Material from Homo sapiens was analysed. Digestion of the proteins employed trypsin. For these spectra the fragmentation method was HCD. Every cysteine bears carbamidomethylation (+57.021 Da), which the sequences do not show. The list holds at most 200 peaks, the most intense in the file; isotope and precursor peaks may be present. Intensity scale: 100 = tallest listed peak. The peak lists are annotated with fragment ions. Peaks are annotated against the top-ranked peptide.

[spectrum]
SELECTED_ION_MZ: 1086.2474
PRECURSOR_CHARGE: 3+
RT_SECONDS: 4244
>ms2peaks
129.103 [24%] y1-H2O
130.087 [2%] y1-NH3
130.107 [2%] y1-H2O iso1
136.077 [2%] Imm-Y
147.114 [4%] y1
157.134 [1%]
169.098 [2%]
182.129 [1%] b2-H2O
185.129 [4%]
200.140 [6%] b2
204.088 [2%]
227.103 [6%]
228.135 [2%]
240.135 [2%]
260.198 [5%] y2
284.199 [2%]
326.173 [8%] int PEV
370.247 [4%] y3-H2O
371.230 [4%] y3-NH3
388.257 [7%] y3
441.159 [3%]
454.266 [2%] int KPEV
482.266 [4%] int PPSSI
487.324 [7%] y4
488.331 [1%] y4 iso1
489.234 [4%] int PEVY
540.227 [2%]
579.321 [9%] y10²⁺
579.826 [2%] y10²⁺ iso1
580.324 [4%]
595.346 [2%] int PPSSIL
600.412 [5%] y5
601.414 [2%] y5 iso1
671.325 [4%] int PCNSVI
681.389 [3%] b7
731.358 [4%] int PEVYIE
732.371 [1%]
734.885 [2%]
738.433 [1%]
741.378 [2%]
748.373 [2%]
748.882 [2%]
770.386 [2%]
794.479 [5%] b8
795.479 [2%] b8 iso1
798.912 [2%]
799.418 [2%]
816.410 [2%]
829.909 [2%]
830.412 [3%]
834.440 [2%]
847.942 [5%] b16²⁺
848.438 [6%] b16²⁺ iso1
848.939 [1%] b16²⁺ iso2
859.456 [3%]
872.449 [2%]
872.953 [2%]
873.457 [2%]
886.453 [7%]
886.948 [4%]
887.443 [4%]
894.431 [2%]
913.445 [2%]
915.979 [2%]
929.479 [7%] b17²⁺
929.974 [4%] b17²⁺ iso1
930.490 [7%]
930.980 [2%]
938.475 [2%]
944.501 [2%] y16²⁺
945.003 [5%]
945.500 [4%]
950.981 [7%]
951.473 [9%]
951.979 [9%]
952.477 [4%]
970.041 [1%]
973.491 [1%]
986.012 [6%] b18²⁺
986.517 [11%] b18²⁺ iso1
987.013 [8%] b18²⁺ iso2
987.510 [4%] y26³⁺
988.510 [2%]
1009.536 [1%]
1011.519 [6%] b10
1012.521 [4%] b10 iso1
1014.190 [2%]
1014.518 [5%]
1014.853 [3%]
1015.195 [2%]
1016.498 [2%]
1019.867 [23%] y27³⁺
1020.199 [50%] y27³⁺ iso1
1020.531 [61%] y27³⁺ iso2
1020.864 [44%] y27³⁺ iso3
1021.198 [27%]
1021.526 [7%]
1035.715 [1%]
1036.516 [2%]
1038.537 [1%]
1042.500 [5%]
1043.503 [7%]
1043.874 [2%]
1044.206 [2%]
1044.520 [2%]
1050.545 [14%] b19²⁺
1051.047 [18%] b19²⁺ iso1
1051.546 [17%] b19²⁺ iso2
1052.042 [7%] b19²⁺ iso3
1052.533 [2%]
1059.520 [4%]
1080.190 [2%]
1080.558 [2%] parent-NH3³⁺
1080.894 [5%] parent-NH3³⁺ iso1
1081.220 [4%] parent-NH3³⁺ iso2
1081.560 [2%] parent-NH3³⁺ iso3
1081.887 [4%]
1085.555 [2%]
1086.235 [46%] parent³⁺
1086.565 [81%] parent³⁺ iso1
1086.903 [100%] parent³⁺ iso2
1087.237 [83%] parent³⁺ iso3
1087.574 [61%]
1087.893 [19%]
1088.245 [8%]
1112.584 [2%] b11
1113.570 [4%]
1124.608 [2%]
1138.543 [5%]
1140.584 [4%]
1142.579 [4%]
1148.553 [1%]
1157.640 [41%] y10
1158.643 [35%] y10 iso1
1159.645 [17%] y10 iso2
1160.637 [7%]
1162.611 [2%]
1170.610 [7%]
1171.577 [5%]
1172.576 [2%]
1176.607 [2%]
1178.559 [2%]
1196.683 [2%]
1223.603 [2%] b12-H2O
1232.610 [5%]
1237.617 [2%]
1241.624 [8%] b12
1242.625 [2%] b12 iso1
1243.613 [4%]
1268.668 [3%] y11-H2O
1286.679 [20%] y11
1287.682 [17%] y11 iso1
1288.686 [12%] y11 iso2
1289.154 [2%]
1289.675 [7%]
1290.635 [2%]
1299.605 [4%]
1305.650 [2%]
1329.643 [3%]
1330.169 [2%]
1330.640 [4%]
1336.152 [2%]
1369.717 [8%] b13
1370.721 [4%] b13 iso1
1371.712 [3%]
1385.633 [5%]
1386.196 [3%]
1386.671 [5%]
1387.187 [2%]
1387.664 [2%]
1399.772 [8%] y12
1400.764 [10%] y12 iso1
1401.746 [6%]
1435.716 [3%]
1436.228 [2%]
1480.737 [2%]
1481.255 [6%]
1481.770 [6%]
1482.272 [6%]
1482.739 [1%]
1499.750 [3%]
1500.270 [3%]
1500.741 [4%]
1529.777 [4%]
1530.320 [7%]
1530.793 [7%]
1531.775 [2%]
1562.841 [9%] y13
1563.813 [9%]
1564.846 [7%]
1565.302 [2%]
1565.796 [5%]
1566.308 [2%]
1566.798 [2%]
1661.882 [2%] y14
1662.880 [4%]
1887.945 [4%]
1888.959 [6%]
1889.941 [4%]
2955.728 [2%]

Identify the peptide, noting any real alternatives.
KAPPSSILCGTEKPEVYIEPCNSVIVQIK (99%)